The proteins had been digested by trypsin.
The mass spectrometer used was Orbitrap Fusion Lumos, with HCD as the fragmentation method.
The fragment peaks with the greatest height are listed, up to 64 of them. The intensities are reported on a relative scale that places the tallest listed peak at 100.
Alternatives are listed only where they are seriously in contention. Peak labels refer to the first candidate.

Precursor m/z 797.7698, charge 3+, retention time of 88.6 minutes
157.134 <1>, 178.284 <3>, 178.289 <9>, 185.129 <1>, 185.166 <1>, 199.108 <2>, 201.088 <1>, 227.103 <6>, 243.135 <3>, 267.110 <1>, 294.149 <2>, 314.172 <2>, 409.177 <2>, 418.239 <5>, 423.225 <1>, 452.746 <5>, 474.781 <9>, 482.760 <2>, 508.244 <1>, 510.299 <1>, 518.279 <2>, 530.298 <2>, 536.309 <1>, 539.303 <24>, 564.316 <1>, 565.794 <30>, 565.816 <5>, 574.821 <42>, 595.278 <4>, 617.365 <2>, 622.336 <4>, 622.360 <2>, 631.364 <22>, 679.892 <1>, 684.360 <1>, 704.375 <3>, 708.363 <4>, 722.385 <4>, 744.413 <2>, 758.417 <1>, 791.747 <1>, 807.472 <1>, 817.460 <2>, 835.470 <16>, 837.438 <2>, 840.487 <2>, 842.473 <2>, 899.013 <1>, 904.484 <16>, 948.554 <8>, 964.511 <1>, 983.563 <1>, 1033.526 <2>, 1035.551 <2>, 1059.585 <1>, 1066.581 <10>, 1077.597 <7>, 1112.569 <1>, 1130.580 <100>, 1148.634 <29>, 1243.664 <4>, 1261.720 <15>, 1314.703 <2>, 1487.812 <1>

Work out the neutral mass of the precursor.
A neutral mass of 2390.288 Da follows from (m/z − 1.00728) × 3.

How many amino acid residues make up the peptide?
22 amino acid residues.

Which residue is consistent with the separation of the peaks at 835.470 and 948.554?
Subtraction gives 113.084, which matches the residue mass of leucine or isoleucine (L/I) (113.084).

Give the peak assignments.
{"294.149": "y2", "409.177": "y3", "508.244": "y4", "595.278": "y5", "708.363": "y6", "904.484": "y8", "452.746": "y8²⁺", "1033.526": "y9", "1130.580": "y10", "565.794": "y10²⁺", "1243.664": "y11", "622.336": "y11²⁺", "1314.703": "y12", "267.110": "b2", "564.316": "b5", "722.385": "b7", "835.470": "b8", "418.239": "b8²⁺", "948.554": "b9", "474.781": "b9²⁺", "1077.597": "b10", "539.303": "b10²⁺", "1148.634": "b11", "574.821": "b11²⁺", "1261.720": "b12", "631.364": "b12²⁺", "679.892": "b13²⁺", "1487.812": "b14", "744.413": "b14²⁺", "842.473": "b16²⁺", "899.013": "b17²⁺", "840.487": "y8-CH4SO", "1066.581": "y10-CH4SO", "1112.569": "y10-H2O", "704.375": "b7-H2O", "817.460": "b8-H2O", "1059.585": "b10-H2O", "530.298": "b10-H2O²⁺", "565.816": "b11-H2O²⁺", "622.360": "b12-H2O²⁺", "807.472": "a8", "157.134": "internal LA-CO", "185.129": "internal LA", "199.108": "internal PE-CO", "201.088": "internal EA", "227.103": "internal PE", "243.135": "internal LE", "314.172": "internal LEA", "423.225": "internal PEPV", "536.309": "internal PEPVL"}

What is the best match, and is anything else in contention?
EHLALSALLEALPEPVLSVDM(ox)K (prob. 0.98)